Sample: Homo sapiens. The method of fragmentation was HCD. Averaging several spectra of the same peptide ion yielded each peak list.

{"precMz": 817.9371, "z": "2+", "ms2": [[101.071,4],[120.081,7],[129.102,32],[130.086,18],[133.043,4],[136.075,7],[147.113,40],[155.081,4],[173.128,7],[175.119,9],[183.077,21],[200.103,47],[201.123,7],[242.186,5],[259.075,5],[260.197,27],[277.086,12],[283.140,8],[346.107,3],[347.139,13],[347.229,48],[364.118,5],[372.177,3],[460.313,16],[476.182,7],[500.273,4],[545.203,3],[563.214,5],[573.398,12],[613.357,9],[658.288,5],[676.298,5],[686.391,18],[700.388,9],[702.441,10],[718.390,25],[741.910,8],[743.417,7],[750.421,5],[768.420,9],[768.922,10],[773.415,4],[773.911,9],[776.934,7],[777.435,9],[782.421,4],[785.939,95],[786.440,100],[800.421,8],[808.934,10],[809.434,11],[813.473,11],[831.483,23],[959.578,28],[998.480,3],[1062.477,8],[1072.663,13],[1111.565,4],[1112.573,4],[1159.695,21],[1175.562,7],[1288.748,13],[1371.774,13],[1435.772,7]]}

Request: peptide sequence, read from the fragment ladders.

The neutral mass calculated from the precursor m/z 817.9371 and charge 2+ is 1633.860 Da.

Here is the y series, read from the C-terminus and starting from water plus a proton (19.018):
y1 147.113: +128.095 = K
y2 260.197: +113.084 = L/I
y3 347.229: +87.032 = S
y4 460.313: +113.084 = L/I
y5 573.398: +113.085 = L/I
y6 702.441: +129.043 = E
y7 831.483: +129.042 = E
y8 959.578: +128.095 = K
y9 1072.663: +113.085 = L/I
y10 1159.695: +87.032 = S
y11 1288.748: +129.053 = E
y12 1435.772: +147.024 = M(+15.99)
Going from the last y ion to the whole peptide (MH+): 199.09 = tentatively A + Q, order unknown

b ladder, read from the N-terminal end, beginning with a proton (1.007):
b2 200.103: +199.096 = tentatively A + Q, order unknown
b3 347.139: +147.036 = M(+15.99)
b4 476.182: +129.043 = E
b5 563.214: +87.032 = S
b6 676.298: +113.084 = L/I
b ion 1062.477: +386.179 = a gap, left open
b ion 1175.562: +113.085 = L/I

Putting the steps together: {199.096}M[+15.9949]ESLKEELLSLK. This is not a full sequence. L stands for leucine or isoleucine, which have the same mass.

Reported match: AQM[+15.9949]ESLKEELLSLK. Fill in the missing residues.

199.096 = AQ (calculated 199.096)
Total: 1633.860 Da calculated, 1633.860 Da from the precursor.

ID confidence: near certain, 99%
Annotation: 147.11 -> y1, 260.20 -> y2, 347.23 -> y3, 460.31 -> y4, 573.40 -> y5, 702.44 -> y6, 831.48 -> y7, 959.58 -> y8, 1072.66 -> y9, 1159.70 -> y10, 1288.75 -> y11, 1435.77 -> y12, 718.39 -> y12^2, 782.42 -> y13^2, 200.10 -> b2, 347.14 -> b3, 476.18 -> b4, 563.21 -> b5, 676.30 -> b6, 1062.48 -> b9, 1175.56 -> b10, 129.10 -> y1-H2O, 130.09 -> y1-NH3, 242.19 -> y2-H2O, 813.47 -> y7-H2O, 1371.77 -> y12-CH4SO, 686.39 -> y12-CH4SO^2, 750.42 -> y13-CH4SO^2, 773.42 -> y13-H2O^2, 773.91 -> y13-NH3^2, 183.08 -> b2-NH3, 283.14 -> b3-CH4SO, 545.20 -> b5-H2O, 658.29 -> b6-H2O, 998.48 -> b9-CH4SO, 1111.57 -> b10-CH4SO, 785.94 -> parent-CH4SO^2, 808.93 -> parent-H2O^2, 173.13 -> internal-SL-CO, 201.12 -> internal-SL, 259.08 -> internal-M[+15.9949]E-H2O, 277.09 -> internal-M[+15.9949]E, 346.11 -> internal-M[+15.9949]ES-H2O, 364.12 -> internal-M[+15.9949]ES, 372.18 -> internal-EEL, 500.27 -> internal-LKEE, 101.07 -> Imm-Q, 786.44 -> parent-CH4SO^2 isotope, 809.43 -> parent-H2O^2 isotope, 1112.57 -> b10-CH4SO isotope